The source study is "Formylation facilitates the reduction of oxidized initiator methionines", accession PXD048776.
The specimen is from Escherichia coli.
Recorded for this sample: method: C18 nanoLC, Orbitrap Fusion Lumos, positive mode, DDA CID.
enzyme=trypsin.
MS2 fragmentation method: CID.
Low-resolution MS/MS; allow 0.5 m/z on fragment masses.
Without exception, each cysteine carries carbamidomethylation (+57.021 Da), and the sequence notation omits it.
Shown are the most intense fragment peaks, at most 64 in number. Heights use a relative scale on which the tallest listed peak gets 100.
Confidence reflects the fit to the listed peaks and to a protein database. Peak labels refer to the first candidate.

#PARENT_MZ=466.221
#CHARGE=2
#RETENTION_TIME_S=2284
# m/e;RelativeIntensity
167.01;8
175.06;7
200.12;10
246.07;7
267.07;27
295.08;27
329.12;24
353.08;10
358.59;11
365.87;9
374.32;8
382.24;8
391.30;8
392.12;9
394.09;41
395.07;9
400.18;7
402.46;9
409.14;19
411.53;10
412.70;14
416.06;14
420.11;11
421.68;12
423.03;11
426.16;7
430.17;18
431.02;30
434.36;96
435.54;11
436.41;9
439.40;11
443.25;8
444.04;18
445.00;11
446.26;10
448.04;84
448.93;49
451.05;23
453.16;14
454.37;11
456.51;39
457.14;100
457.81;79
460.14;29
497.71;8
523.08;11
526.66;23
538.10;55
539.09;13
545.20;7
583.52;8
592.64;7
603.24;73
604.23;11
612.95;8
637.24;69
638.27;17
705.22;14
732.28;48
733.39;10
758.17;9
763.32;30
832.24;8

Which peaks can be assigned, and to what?
175.06 [y1], 246.07 [y2], 409.14 [y3], 538.10 [y4], 637.24 [y5], 295.08 [b2], 394.09 [b3], 523.08 [b4], 392.12 [y3-NH3], 267.07 [a2], 457.14 [parent-H2O²⁺], 395.07 [b3+i], 539.09 [y4+i], 638.27 [y5+i]

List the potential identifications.
M[+15.9949]FVEYAR (prob. 98%)

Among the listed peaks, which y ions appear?
y1, y2, y3, y4 and y5.

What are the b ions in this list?
b2, b3 and b4.

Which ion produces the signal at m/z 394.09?
The ion at m/z 394.09 is b3, corresponding to the first 3 residues (MFV), charge 1+.

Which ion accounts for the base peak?
The signal at m/z 457.14 is annotated parent-H2O²⁺: the whole peptide after loss of water.